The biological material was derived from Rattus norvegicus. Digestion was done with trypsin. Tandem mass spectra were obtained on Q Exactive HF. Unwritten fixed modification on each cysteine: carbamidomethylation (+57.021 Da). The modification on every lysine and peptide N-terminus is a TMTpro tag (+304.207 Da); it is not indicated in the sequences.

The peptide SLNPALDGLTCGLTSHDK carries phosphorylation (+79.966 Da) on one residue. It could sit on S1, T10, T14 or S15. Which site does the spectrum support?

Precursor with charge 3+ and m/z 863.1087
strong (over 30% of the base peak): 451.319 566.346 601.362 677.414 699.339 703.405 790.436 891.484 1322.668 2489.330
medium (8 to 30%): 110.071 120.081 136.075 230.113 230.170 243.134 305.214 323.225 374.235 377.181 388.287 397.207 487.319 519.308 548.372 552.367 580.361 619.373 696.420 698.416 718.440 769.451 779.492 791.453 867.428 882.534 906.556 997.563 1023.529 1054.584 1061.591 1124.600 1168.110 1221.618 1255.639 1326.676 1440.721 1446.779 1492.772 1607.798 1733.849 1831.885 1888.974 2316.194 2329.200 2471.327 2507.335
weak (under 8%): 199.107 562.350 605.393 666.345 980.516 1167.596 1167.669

With the modification on S1 there is a fit to b(3)+ at 699.339, y(9)+ at 1322.668 and y(11)+ at 1492.772; with it on T10 there is not. The site that agrees with b(3)+ at 699.339, y(5)+ at 891.484 and y(9)+ at 1322.668 is S1 and not T14. A fit to b(3)+ at 699.339, y(4)+ at 790.436 and y(5)+ at 891.484 is obtained with S1 and not with S15. S(ph)LNPALDGLTCGLTSHDK, modified at S1.

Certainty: high, 99%
Fragment annotation: 110.07: imm H, 305.21: cleaved tag, 397.21: int(PALD), 451.32: y(1)+, 487.32: b(2)-H3PO4+, 566.35: y(2)+, 601.36: b(3)-H3PO4+, 698.42: b(4)-H3PO4+, 699.34: b(3)+, 703.41: y(3)+, 769.45: b(5)-H3PO4+, 790.44: y(4)+, 867.43: b(5)+, 882.53: b(6)-H3PO4+, 891.48: y(5)+, 980.52: b(6)+, 997.56: b(7)-H3PO4+, 1054.58: b(8)-H3PO4+, 1061.59: y(7)+, 1167.67: b(9)-H3PO4+, 1221.62: y(8)+, 1322.67: y(9)+, 1492.77: y(11)+, 1607.80: y(12)+, 1888.97: y(15)+